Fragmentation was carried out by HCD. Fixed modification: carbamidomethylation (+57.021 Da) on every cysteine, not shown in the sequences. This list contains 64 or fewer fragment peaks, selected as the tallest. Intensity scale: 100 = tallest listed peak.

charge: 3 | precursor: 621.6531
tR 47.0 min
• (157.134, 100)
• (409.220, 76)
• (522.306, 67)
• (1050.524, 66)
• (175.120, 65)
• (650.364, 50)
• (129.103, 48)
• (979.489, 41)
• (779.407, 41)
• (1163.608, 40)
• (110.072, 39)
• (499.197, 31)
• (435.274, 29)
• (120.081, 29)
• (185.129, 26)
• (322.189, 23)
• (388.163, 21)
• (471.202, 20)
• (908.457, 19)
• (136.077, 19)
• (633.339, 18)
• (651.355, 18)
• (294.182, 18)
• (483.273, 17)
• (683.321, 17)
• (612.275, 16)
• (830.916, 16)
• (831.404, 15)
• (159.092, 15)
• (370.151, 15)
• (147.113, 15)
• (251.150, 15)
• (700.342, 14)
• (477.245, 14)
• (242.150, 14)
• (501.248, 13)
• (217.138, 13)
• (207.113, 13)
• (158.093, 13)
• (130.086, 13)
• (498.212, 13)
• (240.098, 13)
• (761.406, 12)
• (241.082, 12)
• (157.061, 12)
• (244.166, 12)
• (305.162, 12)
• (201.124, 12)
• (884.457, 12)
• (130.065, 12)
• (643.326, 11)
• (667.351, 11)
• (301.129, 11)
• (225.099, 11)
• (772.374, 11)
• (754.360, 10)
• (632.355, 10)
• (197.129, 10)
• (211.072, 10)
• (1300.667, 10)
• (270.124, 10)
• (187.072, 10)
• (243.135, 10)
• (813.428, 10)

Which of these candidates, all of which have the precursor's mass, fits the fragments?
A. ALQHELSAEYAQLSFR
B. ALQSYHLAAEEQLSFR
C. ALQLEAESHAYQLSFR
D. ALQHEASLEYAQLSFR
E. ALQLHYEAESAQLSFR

Option B. b and y ions that find a matching peak: 9 for A, 15 for B, 10 for C, 8 for D and 6 for E.

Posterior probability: 99%
Ion assignments: y1 +R 175.120, y2 +F 322.189, y3 +S 409.220, y4 +L 522.306, y5 +Q 650.364, y6 +E 779.407, y7 +E 908.457, y8 +A 979.489, y9 +A 1050.524, y10 +L 1163.608, y11 +H 1300.667, b2 +AL 185.129, b6 700.342, b7 +L 813.428, b8 +A 884.457, y1-17 158.093, y2-17 305.162, y5-18 632.355, y5-17 633.339, y14-18^2 830.916, y14-17^2 831.404, b6-17 683.321, a2 157.134, int. LS 201.124, int. LQ 242.150, int. HL 251.150, int. YH 301.129, int. SYH-18 370.151, int. SYH 388.163, int. SYHL 501.248, immonium H 110.072, immonium F 120.081, immonium Y 136.077